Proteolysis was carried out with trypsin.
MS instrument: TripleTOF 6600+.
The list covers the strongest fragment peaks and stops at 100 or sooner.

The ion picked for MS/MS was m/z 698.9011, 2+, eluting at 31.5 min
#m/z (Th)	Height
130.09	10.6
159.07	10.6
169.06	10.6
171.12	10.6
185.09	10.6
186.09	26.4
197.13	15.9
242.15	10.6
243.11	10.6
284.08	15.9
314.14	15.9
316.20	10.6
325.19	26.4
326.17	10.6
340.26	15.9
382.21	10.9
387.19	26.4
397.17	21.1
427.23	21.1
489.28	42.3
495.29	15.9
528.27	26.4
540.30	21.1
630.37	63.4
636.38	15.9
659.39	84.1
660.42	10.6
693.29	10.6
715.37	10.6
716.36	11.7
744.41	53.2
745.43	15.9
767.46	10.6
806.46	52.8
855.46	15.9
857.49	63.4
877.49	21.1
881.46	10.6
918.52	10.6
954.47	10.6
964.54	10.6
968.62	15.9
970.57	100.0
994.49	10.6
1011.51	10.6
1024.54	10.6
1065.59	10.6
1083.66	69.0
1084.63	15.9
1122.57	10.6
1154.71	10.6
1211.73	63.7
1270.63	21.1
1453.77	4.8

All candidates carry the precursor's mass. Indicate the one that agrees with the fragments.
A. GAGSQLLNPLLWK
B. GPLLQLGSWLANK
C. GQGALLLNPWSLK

Best fit: C
Compare the matched b and y ions: 2 for A, 1 for B and 11 for C.

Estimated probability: 99%
Interpreted peaks:
- 169.06: b2-NH3
- 186.09: b2
- 242.15: int(GAL)
- 243.11: b3
- 314.14: b4
- 325.19: int(LNP)
- 340.26: int(LLL)
- 427.23: b5
- 630.37: y5
- 636.38: b7-NH3
- 744.41: y6
- 857.49: y7
- 970.57: y8
- 1083.66: y9
- 1154.71: y10
- 1211.73: y11